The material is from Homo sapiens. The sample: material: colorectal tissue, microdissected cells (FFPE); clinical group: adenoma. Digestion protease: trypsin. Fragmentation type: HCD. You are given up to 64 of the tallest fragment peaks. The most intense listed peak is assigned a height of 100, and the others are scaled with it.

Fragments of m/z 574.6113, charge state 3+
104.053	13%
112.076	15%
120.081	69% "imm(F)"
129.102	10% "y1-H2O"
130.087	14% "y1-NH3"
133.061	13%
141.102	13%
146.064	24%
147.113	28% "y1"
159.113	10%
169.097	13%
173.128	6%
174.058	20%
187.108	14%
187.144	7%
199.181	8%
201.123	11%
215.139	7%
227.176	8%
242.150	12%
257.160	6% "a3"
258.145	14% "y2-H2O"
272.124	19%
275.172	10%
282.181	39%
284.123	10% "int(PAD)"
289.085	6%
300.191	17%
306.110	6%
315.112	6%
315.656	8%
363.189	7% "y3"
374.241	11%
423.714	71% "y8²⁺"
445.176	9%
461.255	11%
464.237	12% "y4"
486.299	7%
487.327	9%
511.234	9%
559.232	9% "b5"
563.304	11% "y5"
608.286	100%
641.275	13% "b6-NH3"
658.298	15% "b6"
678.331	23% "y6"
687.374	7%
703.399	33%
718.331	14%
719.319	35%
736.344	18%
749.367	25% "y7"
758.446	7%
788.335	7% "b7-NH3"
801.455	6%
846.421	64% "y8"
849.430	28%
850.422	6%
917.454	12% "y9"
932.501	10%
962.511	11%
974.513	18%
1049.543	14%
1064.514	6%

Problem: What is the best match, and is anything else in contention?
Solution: LGNNC(+57.02)VFAPADVTSEK
Assignment confidence: near certain, 99%

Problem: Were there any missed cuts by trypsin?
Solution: Count: 0.

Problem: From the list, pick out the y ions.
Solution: y1, y3, y4, y5, y6, y7, y8 and y9.